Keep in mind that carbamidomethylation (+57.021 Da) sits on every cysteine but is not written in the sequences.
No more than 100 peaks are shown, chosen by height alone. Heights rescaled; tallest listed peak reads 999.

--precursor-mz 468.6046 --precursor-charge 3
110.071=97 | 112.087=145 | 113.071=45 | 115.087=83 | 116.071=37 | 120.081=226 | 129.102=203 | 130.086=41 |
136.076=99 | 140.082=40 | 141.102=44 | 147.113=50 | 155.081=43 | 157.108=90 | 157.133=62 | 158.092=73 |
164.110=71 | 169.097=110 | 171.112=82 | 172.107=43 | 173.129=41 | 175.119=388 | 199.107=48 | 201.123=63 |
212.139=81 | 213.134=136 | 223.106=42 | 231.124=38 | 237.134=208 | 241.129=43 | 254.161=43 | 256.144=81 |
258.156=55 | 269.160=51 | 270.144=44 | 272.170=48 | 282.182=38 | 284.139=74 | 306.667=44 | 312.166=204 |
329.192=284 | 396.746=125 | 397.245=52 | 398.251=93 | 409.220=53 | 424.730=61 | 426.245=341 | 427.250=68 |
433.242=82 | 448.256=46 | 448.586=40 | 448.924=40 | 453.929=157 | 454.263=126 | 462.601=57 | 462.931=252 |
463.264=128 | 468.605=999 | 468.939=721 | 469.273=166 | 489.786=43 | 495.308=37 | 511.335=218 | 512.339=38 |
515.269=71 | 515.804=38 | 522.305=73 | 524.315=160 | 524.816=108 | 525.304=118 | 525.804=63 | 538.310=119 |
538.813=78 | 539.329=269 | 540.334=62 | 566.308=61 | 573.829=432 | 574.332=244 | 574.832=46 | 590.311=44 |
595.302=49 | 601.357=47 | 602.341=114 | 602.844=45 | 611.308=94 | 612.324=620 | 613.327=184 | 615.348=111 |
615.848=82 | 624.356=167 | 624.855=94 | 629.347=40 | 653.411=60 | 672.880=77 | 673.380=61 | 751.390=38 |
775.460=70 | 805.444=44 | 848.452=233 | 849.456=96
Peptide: RTPALPRPWPGR
P(correct): 99%
Formula: C64H102N22O14
Theoretical neutral mass: 1402.7946 Da
Error: -1.9 ppm
Explained intensity: 73%
Bond coverage: 9 of 11
Precursor neutral mass: 1402.792 Da
Residues the ladder does not order: P6-R7, P10-G11
What each peak is: 468.605 [precursor+++], 468.939 [precursor+++ 13C], 612.324 [y5], 573.829 [y10++], 175.119 [y1], 426.245 [b4], 329.192 [y3], 539.329 [b5], 462.931 [precursor-NH3+++], 574.332 [y10++ 13C], 848.452 [y7-NH3], 511.335 [a5], 312.166 [y3-NH3], 613.327 [y5 13C], 624.356 [y11++], 469.273 [precursor+++ 13C2], 112.087 [Imm-R-NH3], 463.264 [precursor-NH3+++ 13C], 396.746 [b7++], 538.310 [b9++], 525.304 [y9++], 615.348 [b11++], 169.097 [PA internal], 849.456 [y7-NH3 13C], 624.855 [y11++ 13C], 398.251 [a4], 157.108 [y1-H2O], 433.242 [y7++], 171.112 [TP-CO internal], 615.848 [b11++ 13C], 256.144 [PW-CO internal], 538.813 [b9++ 13C], 284.139 [PW internal], 158.092 [y1-NH3], 522.305 [b5-NH3], 515.269 [y4], 775.460 [b7-NH3], 427.250 [b4 13C], 525.804 [y9++ 13C], 540.334 [b5 13C], 424.730 [y7-NH3++], 462.601 [precursor-H2O+++], 258.156 [b2], 409.220 [b4-NH3], 397.245 [b7++ 13C], 595.302 [y5-NH3], 199.107 [TP internal], 574.832 [y10++ 13C2], 141.102 [PA-CO internal], 306.667 [y5++], 270.144 [TPA internal], 241.129 [b2-NH3], 254.161 [PR internal], 155.081 [PG internal], 489.786 [y8++], 512.339 [a5 13C], 282.182 [PAL internal]

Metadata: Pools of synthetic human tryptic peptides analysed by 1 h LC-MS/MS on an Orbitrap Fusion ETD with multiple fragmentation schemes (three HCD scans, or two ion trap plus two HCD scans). Recorded for this sample: run type: standard. Spectra were acquired by HCD fragmentation. Source: synthetic peptides.